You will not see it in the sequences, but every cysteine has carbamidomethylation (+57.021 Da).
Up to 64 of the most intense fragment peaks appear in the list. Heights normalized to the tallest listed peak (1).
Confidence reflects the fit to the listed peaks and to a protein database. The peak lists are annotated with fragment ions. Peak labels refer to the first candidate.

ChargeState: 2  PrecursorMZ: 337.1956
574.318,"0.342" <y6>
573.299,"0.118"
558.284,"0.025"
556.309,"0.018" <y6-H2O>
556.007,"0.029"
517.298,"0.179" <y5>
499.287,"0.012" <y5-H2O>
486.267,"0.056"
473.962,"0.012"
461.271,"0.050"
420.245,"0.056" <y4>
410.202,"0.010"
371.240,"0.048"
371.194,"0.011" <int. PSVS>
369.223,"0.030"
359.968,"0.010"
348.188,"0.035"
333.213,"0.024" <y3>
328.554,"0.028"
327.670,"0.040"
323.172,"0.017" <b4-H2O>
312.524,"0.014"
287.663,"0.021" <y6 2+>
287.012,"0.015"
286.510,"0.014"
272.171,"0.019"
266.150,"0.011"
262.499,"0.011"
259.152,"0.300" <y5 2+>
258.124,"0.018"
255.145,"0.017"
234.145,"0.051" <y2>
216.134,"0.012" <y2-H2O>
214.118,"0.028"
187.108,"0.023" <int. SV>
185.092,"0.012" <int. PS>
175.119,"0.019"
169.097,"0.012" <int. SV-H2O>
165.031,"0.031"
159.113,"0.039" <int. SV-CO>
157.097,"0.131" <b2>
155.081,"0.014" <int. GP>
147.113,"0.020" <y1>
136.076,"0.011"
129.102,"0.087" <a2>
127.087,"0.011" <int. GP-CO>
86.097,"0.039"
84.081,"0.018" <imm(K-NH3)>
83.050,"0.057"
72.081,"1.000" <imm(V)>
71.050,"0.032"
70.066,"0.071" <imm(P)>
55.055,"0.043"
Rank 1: VGPSVSK (0.99)
Mods: none
Molecular formula: C29H52N8O10
Precursor error: -5.9 ppm
Backbone bonds with an ion: 6 of 6
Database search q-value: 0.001
Termini: one end was not made by the enzyme
Residues the ladder does not order: none

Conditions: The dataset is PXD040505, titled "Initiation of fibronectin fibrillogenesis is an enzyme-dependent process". The sample was prepared from Homo sapiens. Digestion protease: trypsin. The data were collected using HCD fragmentation.